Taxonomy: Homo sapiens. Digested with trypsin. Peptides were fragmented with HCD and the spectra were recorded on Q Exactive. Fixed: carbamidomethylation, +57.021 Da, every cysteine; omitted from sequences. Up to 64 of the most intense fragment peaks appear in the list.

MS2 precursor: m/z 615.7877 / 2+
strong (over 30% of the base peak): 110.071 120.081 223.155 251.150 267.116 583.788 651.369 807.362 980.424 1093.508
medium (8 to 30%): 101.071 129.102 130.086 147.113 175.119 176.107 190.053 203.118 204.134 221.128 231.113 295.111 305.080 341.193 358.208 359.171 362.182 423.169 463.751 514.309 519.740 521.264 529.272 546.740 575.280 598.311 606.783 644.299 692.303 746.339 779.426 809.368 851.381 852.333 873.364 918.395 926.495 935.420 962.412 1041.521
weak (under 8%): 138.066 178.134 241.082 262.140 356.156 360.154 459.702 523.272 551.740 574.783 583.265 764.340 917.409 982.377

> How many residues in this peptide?
Length: 10 residues.

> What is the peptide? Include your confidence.
[+42.0106]-M[+15.9949]DFQHRPGGK
Match confidence: 99%
Could also be: none found

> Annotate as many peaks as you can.
imm H 110.071, precursor-CH4SO(2+) 583.788, imm F 120.081, y6 651.369, b1 190.053, y1-H2O 129.102, y4 358.208, y7 779.426, y9 1041.521, y5 514.309, y2 204.134, b2 305.080, b6-CH4SO 809.368, y8(2+) 463.751, imm Q 101.071, y1 147.113, y9(2+) 521.264, precursor-H2O(2+) 606.783, y1-NH3 130.086, y8 926.495, b6 873.364, b2-CH4SO 241.082

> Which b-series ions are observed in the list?
b1, b2 and b6.

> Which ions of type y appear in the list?
y1, y2, y4, y5, y6, y7, y8 and y9.

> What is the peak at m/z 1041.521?
The signal at m/z 1041.521 is annotated y9: the last 9 residues (DFQHRPGGK), charge 1+.

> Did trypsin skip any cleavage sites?
It has none.